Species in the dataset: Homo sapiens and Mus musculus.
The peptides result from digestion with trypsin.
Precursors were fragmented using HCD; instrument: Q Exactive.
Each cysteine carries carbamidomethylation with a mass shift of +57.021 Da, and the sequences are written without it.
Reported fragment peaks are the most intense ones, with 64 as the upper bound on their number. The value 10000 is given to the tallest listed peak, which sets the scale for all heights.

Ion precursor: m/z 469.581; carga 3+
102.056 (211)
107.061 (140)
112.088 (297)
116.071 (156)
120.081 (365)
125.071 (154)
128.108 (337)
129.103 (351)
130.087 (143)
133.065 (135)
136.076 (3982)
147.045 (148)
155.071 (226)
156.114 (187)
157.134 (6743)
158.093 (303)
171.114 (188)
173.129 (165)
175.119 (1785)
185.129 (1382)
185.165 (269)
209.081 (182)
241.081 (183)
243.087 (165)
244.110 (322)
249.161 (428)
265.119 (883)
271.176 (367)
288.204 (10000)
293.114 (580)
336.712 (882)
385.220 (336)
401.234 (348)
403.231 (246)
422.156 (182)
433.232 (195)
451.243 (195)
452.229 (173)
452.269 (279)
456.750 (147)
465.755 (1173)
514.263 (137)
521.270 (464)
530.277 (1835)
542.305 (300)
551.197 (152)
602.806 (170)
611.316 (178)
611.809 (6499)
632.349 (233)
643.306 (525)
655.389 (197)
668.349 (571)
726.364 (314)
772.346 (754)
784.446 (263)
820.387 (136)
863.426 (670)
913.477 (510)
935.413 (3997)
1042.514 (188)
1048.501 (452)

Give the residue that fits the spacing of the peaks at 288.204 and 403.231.
Difference 115.027, in line with aspartate (D) (residue mass 115.027).

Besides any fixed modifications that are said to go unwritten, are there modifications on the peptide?
Yes, this peptide carries deamidation on Q5.

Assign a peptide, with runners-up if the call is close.
ALYEQ(+0.98)EIRDLR
P(correct): 99%

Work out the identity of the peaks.
y(1) (175.119), y(2) (288.204), y(3) (403.231), y(5)++ (336.712), y(6)++ (401.234), y(7)++ (465.755), y(8)++ (530.277), y(9)++ (611.809), y(10)++ (668.349), b(2) (185.129), y(1)-NH3 (158.093), y(2)-NH3 (271.176), y(3)-H2O (385.220), y(4)-NH3 (542.305), y(5)-NH3 (655.389), y(7)-NH3 (913.477), y(7)-H2O++ (456.750), y(8)-NH3 (1042.514), y(8)-H2O++ (521.270), y(9)-H2O++ (602.806), a(2) (157.134), internal-YE-CO (265.119), internal-YE (293.114), internal-YEQ(+0.98) (422.156), internal-EIRD (514.263), internal-YEQ(+0.98)E (551.197), E immonium (102.056), R-NH3 immonium (112.088), Y immonium (136.076)